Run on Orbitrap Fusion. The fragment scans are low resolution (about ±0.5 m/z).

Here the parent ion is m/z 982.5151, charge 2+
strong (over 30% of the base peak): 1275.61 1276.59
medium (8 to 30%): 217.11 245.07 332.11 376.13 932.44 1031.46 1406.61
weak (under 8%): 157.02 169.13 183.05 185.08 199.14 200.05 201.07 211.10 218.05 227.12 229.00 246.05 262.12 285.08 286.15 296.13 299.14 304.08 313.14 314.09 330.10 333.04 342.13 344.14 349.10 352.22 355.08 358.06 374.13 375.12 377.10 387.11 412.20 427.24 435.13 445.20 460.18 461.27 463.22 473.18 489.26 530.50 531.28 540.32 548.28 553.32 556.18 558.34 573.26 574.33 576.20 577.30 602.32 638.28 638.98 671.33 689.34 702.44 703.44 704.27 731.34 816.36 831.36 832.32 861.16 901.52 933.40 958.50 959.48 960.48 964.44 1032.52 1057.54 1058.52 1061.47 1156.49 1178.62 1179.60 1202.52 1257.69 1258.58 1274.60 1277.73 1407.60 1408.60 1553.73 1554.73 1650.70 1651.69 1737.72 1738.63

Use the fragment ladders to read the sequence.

Precursor: m/z 982.5151; charge: 2+; neutral mass: 1963.016 Da.

The y-ion series, read from the C-terminus, with a start of 19.018 (water plus a proton):
y? 185.08: +166.06 = a stretch that the mass alone does not identify
y? 313.14: +128.06 = K/Q
y? 460.18: +147.04 = F
y? 573.26: +113.08 = L/I
y? 702.44: +129.18 = E
y? 831.36: +128.92 = E
y? 932.44: +101.08 = T
y? 1031.46: +99.02 = V
y? 1178.62: +147.16 = F
y? 1275.61: +96.99 = P
y? 1406.61: +131.00 = M
y? 1553.73: +147.12 = F
y? 1650.70: +96.97 = P
y? 1737.72: +87.02 = S
Difference between MH+ and the last y ion: 226.30 = a gap consistent with E + P, or L/I + L/I

The b-ion series, read from the N-terminus, with a start of 1.007 (one proton):
b2 227.12: +226.11 = a gap consistent with E + P, or L/I + L/I
b3 314.09: +86.97 = S
b5 558.34: +244.25 = a gap consistent with D + E, or F + P, or L/I + M, or M(+15.99) + P
b? 933.40: +375.06 = a stretch that the mass alone does not identify
b? 1032.52: +99.12 = V

Partial sequence: [226.11 Da]SPFMPFVTEELF(K/Q)[166.06 Da]. Each L may be isoleucine.

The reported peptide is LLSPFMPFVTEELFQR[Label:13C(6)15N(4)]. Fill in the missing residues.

226.11 Da is LL, whose residues add up to 226.168.
166.06 Da is R[Label:13C(6)15N(4)], whose residues add up to 166.109.
The whole peptide comes to 1963.015 Da, against 1963.016 measured.

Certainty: 0.99
Fragment matches:
185.08: y1
313.14: y2
460.18: y3
573.26: y4
702.44: y5
831.36: y6
932.44: y7
1031.46: y8
1178.62: y9
1275.61: y10
638.28: y10++
1406.61: y11
1553.73: y12
1650.70: y13
1737.72: y14
227.12: b2
314.09: b3
558.34: b5
933.40: b8
1032.52: b9
1257.69: y10-H2O
199.14: a2
574.33: y4 isotope
832.32: y6 isotope
1179.60: y9 isotope
1276.59: y10 isotope
1407.60: y11 isotope
1554.73: y12 isotope
1738.63: y14 isotope